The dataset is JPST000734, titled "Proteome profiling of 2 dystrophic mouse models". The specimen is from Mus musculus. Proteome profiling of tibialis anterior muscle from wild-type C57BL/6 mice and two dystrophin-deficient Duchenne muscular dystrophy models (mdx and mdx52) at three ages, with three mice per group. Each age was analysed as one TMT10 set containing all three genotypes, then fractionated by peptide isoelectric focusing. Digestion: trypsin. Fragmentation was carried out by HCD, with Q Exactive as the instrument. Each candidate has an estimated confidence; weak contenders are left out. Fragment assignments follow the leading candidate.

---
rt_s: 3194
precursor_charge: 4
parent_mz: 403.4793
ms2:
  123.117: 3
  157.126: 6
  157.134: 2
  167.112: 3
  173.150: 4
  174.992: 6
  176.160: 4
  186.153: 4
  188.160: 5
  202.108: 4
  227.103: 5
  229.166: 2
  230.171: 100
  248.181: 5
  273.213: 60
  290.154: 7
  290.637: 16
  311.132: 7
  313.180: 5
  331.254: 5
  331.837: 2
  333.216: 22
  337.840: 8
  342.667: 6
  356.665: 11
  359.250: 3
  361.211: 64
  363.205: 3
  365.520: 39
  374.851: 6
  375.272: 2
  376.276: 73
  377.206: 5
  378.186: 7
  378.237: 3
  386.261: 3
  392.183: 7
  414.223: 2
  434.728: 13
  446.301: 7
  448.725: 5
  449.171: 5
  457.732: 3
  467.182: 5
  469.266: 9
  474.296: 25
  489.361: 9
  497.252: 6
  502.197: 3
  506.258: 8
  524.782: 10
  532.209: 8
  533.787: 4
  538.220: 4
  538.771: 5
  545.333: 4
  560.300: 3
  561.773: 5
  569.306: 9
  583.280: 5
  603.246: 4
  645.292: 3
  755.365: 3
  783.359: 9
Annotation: 376.276 is y1 +K(tmt) | 489.361 is y2 +L | 533.787 is y7(2+) | 569.306 is y8(2+) +A | 361.211 is b1 +(tmt)-M | 474.296 is b2 +I | 545.333 is b3 +A | 783.359 is b5 +E(ca)A | 359.250 is y1-NH3 | 524.782 is y7-H2O(2+) | 560.300 is y8-H2O(2+) | 333.216 is a1 | 446.301 is a2 | 755.365 is a5 | 449.171 is E(ca)AIP internal | 230.171 is whole tag
Peptide: (tmt)-MIAEAIPELK(tmt) + a calcium ion in place of two protons (+37.947 Da) (site open)
Probability: 90%
Protein match: Malate dehydrogenase, mitochondrial (Mdh2, P08249) | Protein's organism: Mus musculus | Neutral mass: 1609.888 Da